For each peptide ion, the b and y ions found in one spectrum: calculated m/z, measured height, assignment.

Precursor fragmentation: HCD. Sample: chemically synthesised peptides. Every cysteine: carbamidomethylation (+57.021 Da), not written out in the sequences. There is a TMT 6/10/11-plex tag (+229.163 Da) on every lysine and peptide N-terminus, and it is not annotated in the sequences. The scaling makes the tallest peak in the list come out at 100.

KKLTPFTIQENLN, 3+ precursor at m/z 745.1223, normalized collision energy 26
133.061 6 y1
246.145 24 y2
360.188 12 y3
489.230 6 y4
529.389 12 b3++
579.913 53 b4++
617.289 12 y5
701.973 24 b6++
752.497 65 b7++
809.039 100 b8++
873.068 82 b9++
937.590 71 b10++
994.611 100 b11++
1051.153 6 b12++

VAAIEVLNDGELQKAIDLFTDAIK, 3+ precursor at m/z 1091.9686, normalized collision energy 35
329.239 48 b1
376.276 100 y1
400.276 59 b2
471.313 93 b3
489.360 24 y2
560.397 76 y3
584.397 52 b4
713.440 66 b5
776.472 21 y5
812.508 52 b6
923.540 28 y6
925.592 28 b7
967.590 14 y13++
970.067 21 b14++
1005.585 31 b15++
1036.624 59 y7
1039.635 17 b8
1060.622 72 y15++
1119.641 41 b17++
1151.651 38 y8
1154.662 31 b9
1231.699 17 y18++
1264.735 21 y9
1335.772 34 y10
1345.755 31 y20++
1357.755 17 b21++
1437.815 21 y22++
1473.334 24 y23++

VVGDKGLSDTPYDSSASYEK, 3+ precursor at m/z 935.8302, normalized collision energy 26
329.239 8 b1
376.276 14 y1
428.307 5 b2
505.318 11 y2
564.363 9 b7++
600.355 19 b4
665.393 100 b9++
668.382 6 y3
688.333 10 y10++
715.916 41 b10++
755.414 14 y4
826.451 6 y5
845.974 10 b12++
903.488 75 b13++
913.483 7 y6
947.004 10 b14++
990.520 7 b15++
1000.515 32 y7
1026.038 10 b16++
1069.555 6 b17++
1103.568 24 y16++
1115.542 5 y8
1189.592 4 y18++
1239.126 10 y19++
1375.658 11 y10
1430.826 3 b10
1476.706 11 y11

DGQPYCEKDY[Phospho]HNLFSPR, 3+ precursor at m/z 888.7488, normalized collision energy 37
175.119 55 y1
272.172 58 y2
345.197 78 b1
359.204 52 y3
402.219 31 b2
506.272 20 y4
530.277 100 b3
619.356 19 y5
718.866 7 b8++
733.399 18 y6
776.379 55 b9++
790.393 16 b5
793.390 16 y10++
857.911 19 y11++
870.458 20 y7
1023.445 16 b12++
1067.985 28 y14++
1079.467 16 b7
1113.488 27 y8
1245.564 15 b16++

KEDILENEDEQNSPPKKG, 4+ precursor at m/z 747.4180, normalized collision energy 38
294.218 3 b1++
358.739 6 b2++
416.252 100 b3++
433.297 7 y2
444.308 7 y4++
472.794 19 b4++
492.834 45 y5++
529.337 20 b5++
536.350 13 y6++
587.428 3 b1
593.371 8 y7++
593.858 22 b6++
650.879 12 b7++
657.401 5 y8++
715.401 8 b8++
721.922 6 y9++
772.914 18 b9++
779.435 4 y10++
790.555 2 y3
831.498 9 b3
837.435 8 b10++
843.957 1 y11++
887.608 9 y4
900.978 2 y12++
901.465 6 b11++
958.486 2 b12++
965.500 1 y13++
984.661 14 y5
1002.002 1 b13++
1057.666 2 b5
1071.693 3 y6
1185.736 2 y7
1186.708 3 b6

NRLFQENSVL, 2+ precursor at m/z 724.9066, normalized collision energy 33
132.102 2 y1
231.170 5 y2
344.213 1 b1
444.766 5 b5++
500.314 3 b2
509.288 16 b6++
566.309 30 b7++
609.825 100 b8++
613.398 2 b3
659.359 60 b9++
760.467 3 b4
888.525 3 b5
1017.568 3 b6
1131.611 3 b7
1218.643 5 b8

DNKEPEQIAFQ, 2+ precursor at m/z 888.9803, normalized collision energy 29
147.076 6 y1
294.145 6 y2
345.197 9 b1
521.800 3 b5++
586.322 27 b6++
650.351 100 b7++
706.893 67 b8++
742.411 89 b9++
815.946 25 b10++
832.420 1 y7
945.541 9 b4
1171.636 3 b6
1299.694 4 b7
1412.779 2 b8
1432.763 1 y10
1483.816 2 b9

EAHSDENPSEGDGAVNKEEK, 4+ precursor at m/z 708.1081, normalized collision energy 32
284.158 9 b3++
327.674 8 b4++
359.213 3 b1
376.276 6 y1
385.188 44 b5++
430.250 6 b2
449.709 37 b6++
496.313 6 y4++
505.318 5 y2
506.730 100 b7++
553.335 20 y5++
555.257 18 b8++
567.309 15 b3
598.773 11 b9++
602.869 18 y6++
606.660 62 y13+++
634.361 4 y3
638.387 7 y7++
644.674 3 y14+++
663.294 8 b10++
666.898 61 y8++
691.805 3 b11++
724.411 21 y9++
749.318 5 b12++
752.922 100 y10++
769.368 13 b5
777.829 3 b13++
813.347 3 b14++
817.443 59 y11++
860.960 48 y12++
898.410 13 b6
909.486 99 y13++
966.507 10 y14++
1012.453 46 b7
1031.029 4 y15++
1088.542 2 y16++
1105.662 2 y5

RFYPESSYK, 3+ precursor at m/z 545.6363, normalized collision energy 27
193.639 6 b1++
267.173 15 b2++
270.173 10 y2++
313.689 7 y3++
348.705 37 b3++
357.205 6 y4++
376.276 46 y1
397.232 8 b4++
461.753 100 b5++
470.253 25 y6++
505.269 42 b6++
539.339 32 y2
548.785 31 b7++
626.371 29 y3
630.317 11 b8++
696.403 7 b3
713.403 40 y4
842.446 7 y5
939.498 10 y6
1102.562 4 y7

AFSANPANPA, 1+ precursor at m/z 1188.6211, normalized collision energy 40
187.108 14 y2
301.207 100 b1
448.276 59 b2
535.308 84 b3
606.345 43 b4
720.388 64 b5
817.441 10 b6
888.478 3 b7

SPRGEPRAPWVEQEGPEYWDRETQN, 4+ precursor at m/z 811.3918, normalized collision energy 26
133.061 29 y1
261.119 7 y2
285.682 7 b3++
362.167 4 y3
378.714 29 b5++
474.712 4 y7++
488.275 4 b11+++
505.291 7 b7++
531.290 29 b12+++
556.244 7 y8++
573.976 39 b13+++
616.990 79 b14+++
635.997 68 b15+++
647.311 21 y5
668.348 11 b16+++
669.291 32 y10++
697.802 11 y11++
711.362 100 b17+++
731.909 4 b11++
762.338 29 y6
765.717 61 b18+++
796.431 21 b12++
827.743 7 b19+++
860.460 18 b13++
866.085 18 b20+++
918.119 4 b21+++
924.981 32 b14++
948.417 29 y7
953.492 50 b15++
961.133 7 b22+++
994.816 18 b23+++
1037.502 29 b24+++
1066.540 14 b17++
1111.480 18 y8
1394.597 4 y11

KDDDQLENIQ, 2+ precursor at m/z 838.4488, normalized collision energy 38
147.076 19 y1
260.160 9 y2
530.787 51 b5++
587.329 37 b6++
587.428 4 b1
651.851 73 b7++
702.455 5 b2
708.872 100 b8++
765.414 6 b9++
817.482 7 b3
932.509 15 b4
1060.568 9 b5
1173.652 4 b6
1302.694 5 b7
1416.737 5 b8

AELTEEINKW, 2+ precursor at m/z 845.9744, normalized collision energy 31
301.207 26 b1
430.250 58 b2
543.334 35 b3
562.355 24 y2
644.382 24 b4
676.398 38 y3
743.930 100 b9++
773.424 33 b5
789.482 33 y4
902.467 62 b6
918.525 27 y5
1015.551 33 b7
1047.567 26 y6
1129.594 20 b8
1148.615 39 y7
1261.699 27 y8
1390.742 23 y9

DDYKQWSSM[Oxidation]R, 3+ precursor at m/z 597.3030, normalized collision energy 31
175.119 60 y1
345.197 33 b1
460.224 100 b2
490.776 33 b4++
554.806 60 b5++
647.845 47 b6++
665.842 53 y8++
691.361 60 b7++
723.356 13 y9++
734.877 40 b8++
808.395 27 b9++